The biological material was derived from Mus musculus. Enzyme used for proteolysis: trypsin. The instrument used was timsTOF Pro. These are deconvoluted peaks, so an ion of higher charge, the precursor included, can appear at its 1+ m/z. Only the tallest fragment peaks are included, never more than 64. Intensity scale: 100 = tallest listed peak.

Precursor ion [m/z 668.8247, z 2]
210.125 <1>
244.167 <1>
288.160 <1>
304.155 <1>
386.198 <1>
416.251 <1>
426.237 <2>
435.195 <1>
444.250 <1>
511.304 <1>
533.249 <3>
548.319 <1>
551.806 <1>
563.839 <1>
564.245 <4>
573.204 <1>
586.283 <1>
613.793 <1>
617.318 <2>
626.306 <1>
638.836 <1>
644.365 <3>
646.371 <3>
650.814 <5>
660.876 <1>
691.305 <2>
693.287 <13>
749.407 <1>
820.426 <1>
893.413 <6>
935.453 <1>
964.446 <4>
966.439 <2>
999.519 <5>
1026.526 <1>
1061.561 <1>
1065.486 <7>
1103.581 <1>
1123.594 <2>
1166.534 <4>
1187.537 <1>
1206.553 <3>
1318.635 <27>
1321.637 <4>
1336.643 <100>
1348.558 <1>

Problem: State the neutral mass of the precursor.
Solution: It comes to 1335.635 Da, via (m/z − 1.00728) × 2.

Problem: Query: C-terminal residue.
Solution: The residue is arginine (R).

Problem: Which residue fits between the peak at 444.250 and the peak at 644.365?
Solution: A residue mass of 200.116, that of lysine (K) with lactylation, matches the observed gap of 200.115.

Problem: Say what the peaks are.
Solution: 244.167 a3; 416.251 a5; 426.237 b5-H2O; 435.195 y3; 444.250 b5; 533.249 y8^2; 564.245 y4; 644.365 b6; 693.287 y5; 893.413 y6; 964.446 y7; 1065.486 y8; 1166.534 y9; 1206.553 y10-NH3; 1336.643 p

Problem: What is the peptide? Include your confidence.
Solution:
1) LGTTAK[+72.0211]EEMER (prob. 90%)

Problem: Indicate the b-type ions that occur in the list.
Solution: b5 and b6.

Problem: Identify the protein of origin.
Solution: Succinate dehydrogenase cytochrome b560 subunit, mitochondrial (Sdhc, Q9CZB0), residues 30 to 40.

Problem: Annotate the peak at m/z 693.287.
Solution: m/z: 693.287 | Ion: y5 | Description: the last 5 residues (EEMER), charge 1+